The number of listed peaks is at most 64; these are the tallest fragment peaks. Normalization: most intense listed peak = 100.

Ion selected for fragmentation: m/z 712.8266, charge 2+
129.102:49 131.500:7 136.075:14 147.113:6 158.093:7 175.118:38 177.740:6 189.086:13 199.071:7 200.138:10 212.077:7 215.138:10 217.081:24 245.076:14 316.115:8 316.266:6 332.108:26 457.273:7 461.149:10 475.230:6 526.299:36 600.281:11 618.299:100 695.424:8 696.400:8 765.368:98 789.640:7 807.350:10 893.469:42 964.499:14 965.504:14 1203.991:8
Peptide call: SEDEAKFPTMNR (confidence 99%)
Molecular formula: C59H93N17O22S
Calculated monoisotopic mass: 1423.6402 Da
Mass error: -1.1 ppm
Share of listed intensity explained: 69%
Backbone bonds with an ion: 7 of 11
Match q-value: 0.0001
Observed mass: 1423.639 Da
Order not fixed by the main ion series: S1-E2, P8-N11
Peak identities:
129.102 49 ?
131.500 7 ?
136.075 14 ?
147.113 6 ?
158.093 7 y1-NH3
175.118 38 y1
177.740 6 ?
189.086 13 a2
199.071 7 b2-H2O
200.138 10 int(AK)
212.077 7 ?
215.138 10 ?
217.081 24 b2
245.076 14 int(ED)
316.115 8 int(DEA)
316.266 6 ?
332.108 26 b3
457.273 7 ?
461.149 10 b4
475.230 6 ?
526.299 36 ?
600.281 11 ?
618.299 100 y5
695.424 8 ?
696.400 8 ?
765.368 98 y6
789.640 7 ?
807.350 10 b7
893.469 42 y7
964.499 14 y8
965.504 14 y8 isotope
1203.991 8 ?

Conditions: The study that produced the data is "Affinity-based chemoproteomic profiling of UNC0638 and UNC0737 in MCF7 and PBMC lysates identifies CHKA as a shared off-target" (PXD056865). The specimen is from Homo sapiens. Sample details: strain: peripheral blood mononuclear cells; material: whole cell lysate; extract: affinity pull-down on immobilised UNC0965 (biotinylated UNC0638). Proteins were cut into peptides with trypsin. Instrument for these spectra: Q Exactive. The software merged each recognised isotope cluster into one peak at charge 1.